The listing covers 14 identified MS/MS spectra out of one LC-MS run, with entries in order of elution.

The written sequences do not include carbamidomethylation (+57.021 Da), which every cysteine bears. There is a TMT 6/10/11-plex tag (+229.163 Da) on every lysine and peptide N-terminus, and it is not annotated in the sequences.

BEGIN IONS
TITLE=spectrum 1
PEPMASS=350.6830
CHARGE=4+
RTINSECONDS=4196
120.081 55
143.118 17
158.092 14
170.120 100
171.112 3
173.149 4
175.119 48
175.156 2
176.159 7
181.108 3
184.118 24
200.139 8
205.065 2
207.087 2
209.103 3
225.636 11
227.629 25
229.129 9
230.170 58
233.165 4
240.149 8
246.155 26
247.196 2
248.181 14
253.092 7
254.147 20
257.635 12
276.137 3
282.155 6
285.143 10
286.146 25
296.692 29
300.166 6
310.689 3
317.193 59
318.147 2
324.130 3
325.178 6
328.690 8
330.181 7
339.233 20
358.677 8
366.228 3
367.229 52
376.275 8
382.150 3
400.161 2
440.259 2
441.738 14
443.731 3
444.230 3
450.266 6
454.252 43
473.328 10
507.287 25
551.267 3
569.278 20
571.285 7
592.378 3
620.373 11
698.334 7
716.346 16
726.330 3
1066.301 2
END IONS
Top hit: HM(+15.99)GLFDHAAR
Confidence: 0.99
Order taken from the database: none
Fragment annotation: 120.081 [imm F], 143.118 [int GL-CO], 158.092 [y1-NH3], 171.112 [int GL], 175.119 [y1], 181.108 [int HA-CO], 184.118 [b1++], 205.065 [int M(+15.99)G], 209.103 [int HA], 227.629 [y4++], 229.129 [y2-NH3], 230.170 [tag ion], 246.155 [y2], 253.092 [int DH], 257.635 [b2++], 276.137 [y5-H2O++], 285.143 [y5++], 286.146 [b3++], 300.166 [y3-NH3], 317.193 [y3], 318.147 [int M(+15.99)GL], 324.130 [int DHA], 339.233 [a1], 358.677 [y6++], 367.229 [b1], 400.161 [int FDH], 443.731 [y8++], 444.230 [y8++ isotope], 450.266 [b2-CH4SO], 454.252 [y4], 507.287 [b3-CH4SO], 551.267 [y5-H2O], 569.278 [y5], 571.285 [b3], 620.373 [b4-CH4SO], 698.334 [y6-H2O], 716.346 [y6]

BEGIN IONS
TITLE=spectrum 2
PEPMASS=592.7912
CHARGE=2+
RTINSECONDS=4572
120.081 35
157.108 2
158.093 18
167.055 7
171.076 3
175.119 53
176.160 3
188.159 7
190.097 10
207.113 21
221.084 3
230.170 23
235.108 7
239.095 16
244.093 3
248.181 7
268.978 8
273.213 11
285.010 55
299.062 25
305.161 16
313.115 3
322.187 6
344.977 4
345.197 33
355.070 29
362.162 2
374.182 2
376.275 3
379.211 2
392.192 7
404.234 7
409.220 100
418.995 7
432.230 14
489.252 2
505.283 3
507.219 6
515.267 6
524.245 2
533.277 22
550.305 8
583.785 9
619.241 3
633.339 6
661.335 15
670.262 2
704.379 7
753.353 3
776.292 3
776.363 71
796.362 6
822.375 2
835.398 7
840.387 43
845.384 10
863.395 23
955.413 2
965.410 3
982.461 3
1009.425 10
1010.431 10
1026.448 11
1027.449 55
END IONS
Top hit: DSTQDSFR
Confidence: 0.99
Order taken from the database: none
Fragment annotation: 120.081 [imm F], 157.108 [y1-H2O], 158.093 [y1-NH3], 175.119 [y1], 207.113 [int SF-CO], 230.170 [tag ion], 235.108 [int SF], 244.093 [int QD], 305.161 [y2-NH3], 322.187 [y2], 345.197 [b1], 392.192 [y3-NH3], 404.234 [a2], 409.220 [y3], 432.230 [b2], 505.283 [a3], 507.219 [y4-NH3], 515.267 [b3-H2O], 524.245 [y4], 533.277 [b3], 583.785 [precursor-H2O++], 633.339 [a4], 661.335 [b4], 753.353 [y6], 776.363 [b5], 822.375 [y7-H2O], 835.398 [a6], 840.387 [y7], 845.384 [b6-H2O], 863.395 [b6]

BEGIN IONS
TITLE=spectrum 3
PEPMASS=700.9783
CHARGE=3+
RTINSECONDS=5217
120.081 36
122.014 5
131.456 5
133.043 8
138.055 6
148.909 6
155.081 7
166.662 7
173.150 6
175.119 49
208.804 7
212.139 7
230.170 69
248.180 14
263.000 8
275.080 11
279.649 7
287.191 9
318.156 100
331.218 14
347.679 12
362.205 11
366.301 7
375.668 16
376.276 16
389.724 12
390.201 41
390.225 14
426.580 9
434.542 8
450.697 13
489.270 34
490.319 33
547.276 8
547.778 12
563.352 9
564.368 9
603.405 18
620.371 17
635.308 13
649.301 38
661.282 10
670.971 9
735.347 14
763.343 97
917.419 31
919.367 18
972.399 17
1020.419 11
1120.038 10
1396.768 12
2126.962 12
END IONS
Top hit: CVCNPGFTGEDCGSRR
Confidence: 0.99
Order taken from the database: P5-G6, F7-E10, C12-S14
Fragment annotation: 120.081 [imm F], 133.043 [imm C(cam)], 155.081 [int PG], 175.119 [y1], 230.170 [tag ion], 275.080 [int CN], 318.156 [y5++], 331.218 [y2], 362.205 [a1], 375.668 [y6++], 390.201 [b1], 489.270 [b2], 635.308 [y5], 649.301 [b3], 661.282 [y12-NH3++], 735.347 [a4], 763.343 [b4], 917.419 [b6], 919.367 [y8-NH3], 1020.419 [y9-NH3]

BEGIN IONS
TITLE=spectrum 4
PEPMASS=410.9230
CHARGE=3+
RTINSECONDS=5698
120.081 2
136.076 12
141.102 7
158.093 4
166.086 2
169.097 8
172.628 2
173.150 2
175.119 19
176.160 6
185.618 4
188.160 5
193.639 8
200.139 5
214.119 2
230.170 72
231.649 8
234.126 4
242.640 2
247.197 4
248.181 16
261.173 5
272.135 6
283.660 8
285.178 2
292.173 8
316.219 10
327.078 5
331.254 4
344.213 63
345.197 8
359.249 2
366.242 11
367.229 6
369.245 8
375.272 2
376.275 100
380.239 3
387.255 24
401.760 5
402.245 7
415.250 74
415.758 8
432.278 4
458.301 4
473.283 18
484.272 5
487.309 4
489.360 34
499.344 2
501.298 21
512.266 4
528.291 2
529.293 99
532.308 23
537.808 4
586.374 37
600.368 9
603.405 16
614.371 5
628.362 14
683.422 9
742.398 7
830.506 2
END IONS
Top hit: NANVNLK
Confidence: 0.99
Order taken from the database: none
Fragment annotation: 214.119 [int NV], 230.170 [tag ion], 316.219 [a1], 344.213 [b1], 359.249 [y1-NH3], 376.275 [y1], 387.255 [a2], 415.250 [b2], 489.360 [y2], 501.298 [a3], 512.266 [b3-NH3], 529.293 [b3], 586.374 [y3-NH3], 600.368 [a4], 603.405 [y3], 628.362 [b4], 742.398 [b5]

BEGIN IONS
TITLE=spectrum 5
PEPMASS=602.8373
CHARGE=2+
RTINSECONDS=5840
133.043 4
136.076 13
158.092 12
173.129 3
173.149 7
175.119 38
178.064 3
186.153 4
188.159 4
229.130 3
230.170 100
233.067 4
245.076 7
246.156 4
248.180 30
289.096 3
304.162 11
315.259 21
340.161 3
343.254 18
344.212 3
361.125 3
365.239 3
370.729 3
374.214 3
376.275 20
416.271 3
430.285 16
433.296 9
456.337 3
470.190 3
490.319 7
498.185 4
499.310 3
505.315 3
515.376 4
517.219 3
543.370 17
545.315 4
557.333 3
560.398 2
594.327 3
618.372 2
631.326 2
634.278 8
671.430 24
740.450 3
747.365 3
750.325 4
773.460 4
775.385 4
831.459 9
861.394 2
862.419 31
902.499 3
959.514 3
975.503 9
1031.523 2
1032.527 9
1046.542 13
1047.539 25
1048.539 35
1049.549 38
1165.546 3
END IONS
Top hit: ISLQCQAR
Confidence: 0.99
Order taken from the database: none
Fragment annotation: 133.043 [imm C(cam)], 158.092 [y1-NH3], 175.119 [y1], 229.130 [y2-NH3], 230.170 [tag ion], 246.156 [y2], 315.259 [a1], 343.254 [b1], 374.214 [y3], 430.285 [b2], 515.376 [a3], 517.219 [y4-NH3], 543.370 [b3], 594.327 [precursor-NH3++], 671.430 [b4], 775.385 [y6], 831.459 [b5], 862.419 [y7], 959.514 [b6]

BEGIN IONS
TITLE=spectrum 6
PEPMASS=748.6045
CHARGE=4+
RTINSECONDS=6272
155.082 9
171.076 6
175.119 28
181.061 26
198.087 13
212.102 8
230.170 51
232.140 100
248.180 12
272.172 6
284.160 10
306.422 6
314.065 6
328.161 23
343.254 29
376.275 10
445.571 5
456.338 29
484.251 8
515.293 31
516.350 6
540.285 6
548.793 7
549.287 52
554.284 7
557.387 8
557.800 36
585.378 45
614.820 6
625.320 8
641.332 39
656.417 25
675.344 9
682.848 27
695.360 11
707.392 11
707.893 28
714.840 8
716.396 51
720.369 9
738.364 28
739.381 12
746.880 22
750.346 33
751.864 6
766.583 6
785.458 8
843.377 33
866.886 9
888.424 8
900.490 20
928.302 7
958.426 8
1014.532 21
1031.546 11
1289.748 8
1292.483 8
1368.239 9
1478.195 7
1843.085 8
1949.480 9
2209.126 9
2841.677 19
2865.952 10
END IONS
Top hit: LIEAEDNM(+15.99)NCQM(+15.99)SNITVTYRDGR
Confidence: 0.90
Order taken from the database: M8-M12, S13-I15, T16-D21
Fragment annotation: 175.119 [y1], 230.170 [tag ion], 232.140 [y2], 343.254 [b1], 456.338 [b2], 484.251 [y8++], 557.387 [a3], 585.378 [b3], 641.332 [y11++], 656.417 [b4], 750.346 [y6-NH3], 785.458 [b5], 900.490 [b6], 1014.532 [b7]

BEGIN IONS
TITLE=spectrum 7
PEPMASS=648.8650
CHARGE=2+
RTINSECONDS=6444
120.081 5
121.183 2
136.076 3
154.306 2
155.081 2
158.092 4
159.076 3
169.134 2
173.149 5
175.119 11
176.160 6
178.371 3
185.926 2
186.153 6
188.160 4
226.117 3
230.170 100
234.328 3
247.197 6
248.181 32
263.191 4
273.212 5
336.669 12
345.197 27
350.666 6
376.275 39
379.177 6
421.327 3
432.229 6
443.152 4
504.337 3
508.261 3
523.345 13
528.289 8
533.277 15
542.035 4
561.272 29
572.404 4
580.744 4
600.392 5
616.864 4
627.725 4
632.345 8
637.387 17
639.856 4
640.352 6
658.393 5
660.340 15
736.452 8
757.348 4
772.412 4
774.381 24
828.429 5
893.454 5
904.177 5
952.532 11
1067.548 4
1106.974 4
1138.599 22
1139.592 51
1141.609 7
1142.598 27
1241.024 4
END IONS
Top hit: DSEVNFK
Confidence: 0.99
Order taken from the database: none
Fragment annotation: 120.081 [imm F], 230.170 [tag ion], 345.197 [b1], 376.275 [y1], 432.229 [b2], 523.345 [y2], 533.277 [a3], 561.272 [b3], 632.345 [a4], 637.387 [y3], 639.856 [precursor-H2O++], 640.352 [precursor-NH3++], 660.340 [b4], 736.452 [y4], 774.381 [b5], 952.532 [y6]

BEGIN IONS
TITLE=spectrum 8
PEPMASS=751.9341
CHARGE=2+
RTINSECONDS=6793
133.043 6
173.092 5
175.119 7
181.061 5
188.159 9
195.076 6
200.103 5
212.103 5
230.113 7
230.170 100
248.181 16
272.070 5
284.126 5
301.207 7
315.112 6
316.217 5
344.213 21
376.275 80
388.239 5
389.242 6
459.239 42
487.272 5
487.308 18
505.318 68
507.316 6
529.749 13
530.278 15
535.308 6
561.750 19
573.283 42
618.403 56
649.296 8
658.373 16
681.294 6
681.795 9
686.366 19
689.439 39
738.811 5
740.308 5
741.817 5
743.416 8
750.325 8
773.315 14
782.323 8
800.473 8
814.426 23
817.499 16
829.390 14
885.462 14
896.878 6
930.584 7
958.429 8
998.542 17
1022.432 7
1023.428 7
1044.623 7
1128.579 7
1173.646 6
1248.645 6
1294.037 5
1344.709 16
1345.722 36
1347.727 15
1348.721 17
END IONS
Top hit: NDNIQALEK
Confidence: 0.99
Order taken from the database: none
Fragment annotation: 200.103 [int QA], 230.170 [tag ion], 316.217 [a1], 344.213 [b1], 376.275 [y1], 459.239 [b2], 487.308 [y2-H2O], 505.318 [y2], 573.283 [b3], 618.403 [y3], 658.373 [a4], 686.366 [b4], 689.439 [y4], 743.416 [precursor-NH3++], 800.473 [y5-NH3], 814.426 [b5], 817.499 [y5], 885.462 [b6], 930.584 [y6], 998.542 [b7], 1044.623 [y7]

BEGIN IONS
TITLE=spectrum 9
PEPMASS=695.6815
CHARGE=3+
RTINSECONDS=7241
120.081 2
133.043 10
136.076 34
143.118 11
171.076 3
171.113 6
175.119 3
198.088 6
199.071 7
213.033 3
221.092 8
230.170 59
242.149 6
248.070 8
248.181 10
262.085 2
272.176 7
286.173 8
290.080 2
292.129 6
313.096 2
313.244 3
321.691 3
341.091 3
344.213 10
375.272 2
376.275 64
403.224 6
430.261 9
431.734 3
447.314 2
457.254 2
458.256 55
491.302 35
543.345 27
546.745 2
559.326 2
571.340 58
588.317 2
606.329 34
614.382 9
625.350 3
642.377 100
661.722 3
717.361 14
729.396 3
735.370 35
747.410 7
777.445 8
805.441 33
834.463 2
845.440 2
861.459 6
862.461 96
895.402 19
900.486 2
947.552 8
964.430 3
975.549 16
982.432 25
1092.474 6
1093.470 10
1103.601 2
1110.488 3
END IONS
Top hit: NNIAYGLQSCEDDK
Confidence: 0.99
Order taken from the database: none
Fragment annotation: 133.043 [imm C(cam)], 136.076 [imm Y], 143.118 [int GL-CO], 171.113 [int GL], 221.092 [int YG], 230.170 [tag ion], 242.149 [int LQ], 248.070 [int SC], 262.085 [int CE-CO], 290.080 [int CE], 292.129 [int AYG], 344.213 [b1], 376.275 [y1], 430.261 [a2], 458.256 [b2], 491.302 [y2], 543.345 [a3], 546.745 [y7-H2O++], 571.340 [b3], 588.317 [y3-H2O], 606.329 [y3], 614.382 [a4], 625.350 [b4-NH3], 642.377 [b4], 717.361 [y4-H2O], 735.370 [y4], 777.445 [a5], 805.441 [b5], 834.463 [a6], 845.440 [b6-NH3], 862.461 [b6], 895.402 [y5], 947.552 [a7], 964.430 [y6-H2O], 975.549 [b7], 982.432 [y6], 1092.474 [y7-H2O], 1093.470 [y7-NH3], 1103.601 [b8], 1110.488 [y7]

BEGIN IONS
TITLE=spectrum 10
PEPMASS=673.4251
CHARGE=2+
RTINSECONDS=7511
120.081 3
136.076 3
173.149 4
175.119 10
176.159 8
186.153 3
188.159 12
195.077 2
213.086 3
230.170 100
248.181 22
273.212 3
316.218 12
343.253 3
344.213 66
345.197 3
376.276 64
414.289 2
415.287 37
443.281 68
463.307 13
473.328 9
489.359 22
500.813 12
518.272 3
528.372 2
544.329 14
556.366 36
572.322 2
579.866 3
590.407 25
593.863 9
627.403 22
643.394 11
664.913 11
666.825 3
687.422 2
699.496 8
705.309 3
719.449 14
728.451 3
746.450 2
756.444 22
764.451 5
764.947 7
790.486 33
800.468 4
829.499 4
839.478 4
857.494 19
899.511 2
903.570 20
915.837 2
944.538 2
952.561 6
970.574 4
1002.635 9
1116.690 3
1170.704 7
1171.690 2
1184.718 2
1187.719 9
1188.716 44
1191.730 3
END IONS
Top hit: NVIAETIK
Confidence: 0.99
Order taken from the database: none
Fragment annotation: 230.170 [tag ion], 316.218 [a1], 344.213 [b1], 376.276 [y1], 415.287 [a2], 443.281 [b2], 489.359 [y2], 528.372 [a3], 556.366 [b3], 590.407 [y3], 627.403 [b4], 664.913 [precursor-NH3++], 719.449 [y4], 728.451 [a5], 756.444 [b5], 790.486 [y5], 829.499 [a6], 839.478 [b6-H2O], 857.494 [b6], 903.570 [y6], 952.561 [b7-H2O], 970.574 [b7], 1002.635 [y7]

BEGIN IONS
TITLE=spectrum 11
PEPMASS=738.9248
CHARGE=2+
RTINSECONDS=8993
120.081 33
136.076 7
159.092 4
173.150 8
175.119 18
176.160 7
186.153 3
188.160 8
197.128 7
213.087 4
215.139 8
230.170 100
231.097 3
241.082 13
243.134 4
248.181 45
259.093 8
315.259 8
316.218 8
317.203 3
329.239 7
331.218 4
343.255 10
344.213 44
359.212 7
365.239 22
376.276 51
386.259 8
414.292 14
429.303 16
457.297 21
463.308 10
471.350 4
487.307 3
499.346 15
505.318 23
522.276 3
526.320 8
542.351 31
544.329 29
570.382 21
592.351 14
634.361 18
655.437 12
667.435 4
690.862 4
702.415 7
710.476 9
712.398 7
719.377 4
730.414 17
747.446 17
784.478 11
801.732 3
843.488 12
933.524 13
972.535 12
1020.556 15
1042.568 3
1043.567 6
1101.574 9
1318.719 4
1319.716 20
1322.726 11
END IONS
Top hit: NLSWLEEK
Confidence: 0.99
Order taken from the database: none
Fragment annotation: 159.092 [imm W], 230.170 [tag ion], 316.218 [a1], 344.213 [b1], 376.276 [y1], 429.303 [a2], 457.297 [b2], 487.307 [y2-H2O], 505.318 [y2], 526.320 [b3-H2O], 544.329 [b3], 634.361 [y3], 702.415 [a4], 712.398 [b4-H2O], 730.414 [b4], 747.446 [y4], 843.488 [b5], 933.524 [y5], 972.535 [b6], 1020.556 [y6], 1101.574 [b7]

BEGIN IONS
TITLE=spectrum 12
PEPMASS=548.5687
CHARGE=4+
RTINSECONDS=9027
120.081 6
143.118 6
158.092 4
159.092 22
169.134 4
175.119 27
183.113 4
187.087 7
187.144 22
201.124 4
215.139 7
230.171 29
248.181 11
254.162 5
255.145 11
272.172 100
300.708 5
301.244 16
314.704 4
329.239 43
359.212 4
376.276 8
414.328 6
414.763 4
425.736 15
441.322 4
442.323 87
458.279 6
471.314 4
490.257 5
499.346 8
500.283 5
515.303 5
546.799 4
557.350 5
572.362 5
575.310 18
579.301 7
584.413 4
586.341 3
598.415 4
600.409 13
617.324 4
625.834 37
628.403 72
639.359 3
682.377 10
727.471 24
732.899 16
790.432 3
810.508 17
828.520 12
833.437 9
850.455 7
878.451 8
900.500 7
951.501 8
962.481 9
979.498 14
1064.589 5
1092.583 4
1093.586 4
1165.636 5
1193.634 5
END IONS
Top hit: VLWVTLTGIEGHRVEPR
Confidence: 0.99
Order taken from the database: G11-R13, V14-E15
Fragment annotation: 158.092 [y1-NH3], 159.092 [imm W], 175.119 [y1], 183.113 [int VT-H2O], 187.144 [int TL-CO], 201.124 [int VT], 215.139 [int TL], 230.171 [tag ion], 254.162 [y2-H2O], 255.145 [y2-NH3], 272.172 [y2], 301.244 [a1], 329.239 [b1], 414.328 [a2], 425.736 [y7++], 442.323 [b2], 490.257 [y8++], 500.283 [y4], 546.799 [y9++], 575.310 [y10++], 600.409 [a3], 617.324 [y11-NH3++], 625.834 [y11++], 628.403 [b3], 639.359 [y5-NH3], 682.377 [y12++], 727.471 [b4], 732.899 [y13++], 810.508 [b5-H2O], 828.520 [b5], 833.437 [y7-NH3], 962.481 [y8-NH3], 1092.583 [y9], 1093.586 [y9 isotope]

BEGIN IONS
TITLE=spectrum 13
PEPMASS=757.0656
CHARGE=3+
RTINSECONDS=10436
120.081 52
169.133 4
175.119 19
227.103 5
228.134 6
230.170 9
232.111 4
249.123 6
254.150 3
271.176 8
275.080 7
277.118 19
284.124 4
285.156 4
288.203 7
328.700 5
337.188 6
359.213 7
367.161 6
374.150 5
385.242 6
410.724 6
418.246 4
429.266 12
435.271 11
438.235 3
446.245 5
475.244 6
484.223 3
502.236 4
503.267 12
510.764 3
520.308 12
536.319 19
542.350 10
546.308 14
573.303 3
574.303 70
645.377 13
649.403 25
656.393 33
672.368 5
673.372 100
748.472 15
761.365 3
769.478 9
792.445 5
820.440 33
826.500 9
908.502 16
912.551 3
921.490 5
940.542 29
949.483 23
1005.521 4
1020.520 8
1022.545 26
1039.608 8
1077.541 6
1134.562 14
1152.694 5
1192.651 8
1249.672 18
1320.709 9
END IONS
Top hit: ESGAVFEAGGLNCVLTFIR
Confidence: 0.99
Order taken from the database: none
Fragment annotation: 120.081 [imm F], 175.119 [y1], 228.134 [int LN], 230.170 [tag ion], 249.123 [int TF], 271.176 [y2-NH3], 275.080 [int NC], 277.118 [int FE], 285.156 [int GLN], 288.203 [y2], 359.213 [b1], 374.150 [int NCV], 418.246 [a2], 435.271 [y3], 446.245 [b2], 503.267 [b3], 536.319 [y4], 546.308 [a4], 574.303 [b4], 645.377 [a5], 649.403 [y5], 673.372 [b5], 748.472 [y6], 792.445 [a6], 820.440 [b6], 908.502 [y7], 921.490 [a7], 949.483 [b7], 1005.521 [y8-NH3], 1020.520 [b8], 1022.545 [y8], 1077.541 [b9], 1134.562 [b10], 1192.651 [y10], 1249.672 [y11], 1320.709 [y12]

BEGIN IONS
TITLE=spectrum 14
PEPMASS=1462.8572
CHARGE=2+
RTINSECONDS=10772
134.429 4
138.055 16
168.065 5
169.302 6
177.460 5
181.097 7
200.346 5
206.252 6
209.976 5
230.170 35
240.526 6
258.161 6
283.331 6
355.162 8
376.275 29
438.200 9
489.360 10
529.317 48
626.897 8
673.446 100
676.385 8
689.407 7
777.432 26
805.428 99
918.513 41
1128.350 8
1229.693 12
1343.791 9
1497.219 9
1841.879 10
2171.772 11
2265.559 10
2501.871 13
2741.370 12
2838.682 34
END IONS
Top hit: IADFELPTIIVPEQTIEIPSIK
Confidence: 0.90
Order taken from the database: I1-D3, P7-I9, I10-I18, P19-S20
Fragment annotation: 230.170 [tag ion], 355.162 [int PEQ], 376.275 [y1], 489.360 [y2], 529.317 [b3], 673.446 [y4], 676.385 [b4], 777.432 [a5], 805.428 [b5], 918.513 [b6], 1229.693 [b9]

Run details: The sample material stems from Homo sapiens. Sample conditions: material: lung tissue; clinical group: never-smoker lung adenocarcinoma without EGFR or ALK alteration; extract: tryptic peptides, high-pH reversed-phase fraction, global proteome; fraction: 6. The proteins underwent trypsin digestion. Run on Q Exactive, fragmented with HCD.